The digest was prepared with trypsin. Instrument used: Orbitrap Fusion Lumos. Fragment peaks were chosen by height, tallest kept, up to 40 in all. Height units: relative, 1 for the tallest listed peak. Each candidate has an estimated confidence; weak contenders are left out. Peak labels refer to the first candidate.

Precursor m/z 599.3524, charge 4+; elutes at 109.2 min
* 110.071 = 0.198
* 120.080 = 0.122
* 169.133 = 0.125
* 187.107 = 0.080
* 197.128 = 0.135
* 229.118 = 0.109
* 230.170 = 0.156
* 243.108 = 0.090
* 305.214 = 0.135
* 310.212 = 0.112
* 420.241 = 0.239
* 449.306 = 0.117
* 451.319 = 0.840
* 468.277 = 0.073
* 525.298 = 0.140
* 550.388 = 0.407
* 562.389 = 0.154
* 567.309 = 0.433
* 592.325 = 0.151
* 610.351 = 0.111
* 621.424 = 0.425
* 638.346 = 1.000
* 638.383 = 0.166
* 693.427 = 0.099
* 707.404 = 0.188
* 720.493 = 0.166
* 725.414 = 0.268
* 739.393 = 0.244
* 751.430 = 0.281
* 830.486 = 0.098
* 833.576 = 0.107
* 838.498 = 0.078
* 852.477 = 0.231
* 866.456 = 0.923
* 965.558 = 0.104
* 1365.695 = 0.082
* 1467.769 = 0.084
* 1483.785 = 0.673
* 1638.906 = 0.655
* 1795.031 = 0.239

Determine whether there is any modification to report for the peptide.
Yes, specifically a TMTpro tag on the N-terminus and a TMTpro tag on K17.

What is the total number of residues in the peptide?
Residues: 17.

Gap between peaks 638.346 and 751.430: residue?
Here the gap is 113.084, a match for leucine or isoleucine (L/I) with its residue mass of 113.084.

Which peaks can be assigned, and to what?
{"451.319": "y1", "550.388": "y2", "621.424": "y3", "720.493": "y4", "833.576": "y5", "420.241": "b1", "567.309": "b2", "638.346": "b3", "751.430": "b4", "866.456": "b5", "1365.695": "b10", "610.351": "a3", "169.133": "internal PV-CO", "187.107": "internal VS", "197.128": "internal PV", "229.118": "internal LD", "243.108": "internal NQ", "310.212": "internal PVL", "120.080": "immonium F", "305.214": "cleaved tag"}

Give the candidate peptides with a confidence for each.
(tmtpro)-DFALDVSANQPVLVAVK(tmtpro)
Confidence: high, 99%

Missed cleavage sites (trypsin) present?
Zero.

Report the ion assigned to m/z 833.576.
That's y5 at m/z 833.576, in other words the last 5 residues (LVAVK), charge 1+.